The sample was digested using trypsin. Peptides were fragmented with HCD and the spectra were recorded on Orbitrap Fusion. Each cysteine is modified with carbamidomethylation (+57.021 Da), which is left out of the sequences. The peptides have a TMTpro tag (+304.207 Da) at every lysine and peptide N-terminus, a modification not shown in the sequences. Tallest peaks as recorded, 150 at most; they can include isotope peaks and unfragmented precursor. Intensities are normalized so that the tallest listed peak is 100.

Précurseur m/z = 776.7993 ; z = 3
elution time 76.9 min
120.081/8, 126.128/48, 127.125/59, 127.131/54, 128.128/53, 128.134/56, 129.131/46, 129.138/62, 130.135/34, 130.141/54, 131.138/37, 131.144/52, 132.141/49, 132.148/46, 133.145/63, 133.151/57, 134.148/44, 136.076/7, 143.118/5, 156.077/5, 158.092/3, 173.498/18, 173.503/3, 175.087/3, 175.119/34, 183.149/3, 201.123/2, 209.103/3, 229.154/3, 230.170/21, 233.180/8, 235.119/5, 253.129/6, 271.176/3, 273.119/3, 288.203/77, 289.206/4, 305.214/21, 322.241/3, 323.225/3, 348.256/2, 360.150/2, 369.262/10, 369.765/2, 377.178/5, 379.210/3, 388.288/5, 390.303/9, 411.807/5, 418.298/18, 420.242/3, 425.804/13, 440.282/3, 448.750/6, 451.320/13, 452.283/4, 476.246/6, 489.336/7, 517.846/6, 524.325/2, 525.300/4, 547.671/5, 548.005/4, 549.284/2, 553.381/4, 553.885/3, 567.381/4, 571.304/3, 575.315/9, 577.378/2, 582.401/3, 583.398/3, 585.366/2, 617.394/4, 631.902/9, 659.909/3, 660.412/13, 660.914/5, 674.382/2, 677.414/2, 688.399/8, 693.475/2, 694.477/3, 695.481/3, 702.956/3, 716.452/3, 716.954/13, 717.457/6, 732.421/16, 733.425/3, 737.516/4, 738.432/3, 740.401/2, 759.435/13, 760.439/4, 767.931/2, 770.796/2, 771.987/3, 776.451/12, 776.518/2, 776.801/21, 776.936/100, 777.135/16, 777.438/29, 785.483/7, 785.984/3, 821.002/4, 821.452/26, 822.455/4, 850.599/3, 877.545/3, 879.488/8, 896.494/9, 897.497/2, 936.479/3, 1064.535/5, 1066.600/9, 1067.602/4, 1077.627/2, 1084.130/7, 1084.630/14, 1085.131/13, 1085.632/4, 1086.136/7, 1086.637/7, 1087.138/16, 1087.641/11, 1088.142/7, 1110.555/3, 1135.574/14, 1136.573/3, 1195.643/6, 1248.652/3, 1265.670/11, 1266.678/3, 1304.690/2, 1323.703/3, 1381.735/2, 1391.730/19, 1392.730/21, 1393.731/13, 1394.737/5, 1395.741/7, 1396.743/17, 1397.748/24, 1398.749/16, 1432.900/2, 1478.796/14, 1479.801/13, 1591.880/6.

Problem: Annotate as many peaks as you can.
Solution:
133.145 → reporter ion
129.138 → reporter ion
127.125 → reporter ion
133.151 → reporter ion
128.134 → reporter ion
127.131 → reporter ion
130.141 → reporter ion
128.128 → reporter ion
131.144 → reporter ion
132.141 → reporter ion
126.128 → reporter ion
132.148 → reporter ion
129.131 → reporter ion
134.148 → reporter ion
131.138 → reporter ion
175.119 → y1
130.135 → reporter ion
776.801 → precursor³⁺
305.214 → tag ion
777.135 → precursor³⁺ isotope
1478.796 → y14
425.804 → b2²⁺
759.435 → y7
1479.801 → y14 isotope
716.954 → b8²⁺
660.412 → b7²⁺
369.262 → b1²⁺
631.902 → b6²⁺
896.494 → y8
1066.600 → y10
575.315 → y5
688.399 → y6
785.483 → b9²⁺
517.846 → b4²⁺
1591.880 → y15
717.457 → b8²⁺ isotope
476.246 → y4
1195.643 → y11
448.750 → y8²⁺
660.914 → b7²⁺ isotope
377.178 → y3
760.439 → y7 isotope
737.516 → b1
567.381 → b5²⁺
821.002 → b10²⁺
1067.602 → y10 isotope
158.092 → y1-NH3
379.210 → GLHA internal
785.984 → b9²⁺ isotope
273.119 → y2-NH3
850.599 → b2
877.545 → b11²⁺
1381.735 → y13
770.796 → precursor-H2O³⁺
369.765 → b1²⁺ isotope
897.497 → y8 isotope
360.150 → y3-NH3
1432.900 → b8

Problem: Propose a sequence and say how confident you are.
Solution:
1) KLPSVEGLHAIVVSDR (confidence 0.99)

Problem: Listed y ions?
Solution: y1, y3, y4, y5, y6, y7, y8, y10, y11, y13, y14 and y15.

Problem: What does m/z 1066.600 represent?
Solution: The signal at m/z 1066.600 corresponds to y10, namely the last 10 residues (GLHAIVVSDR), charge 1+.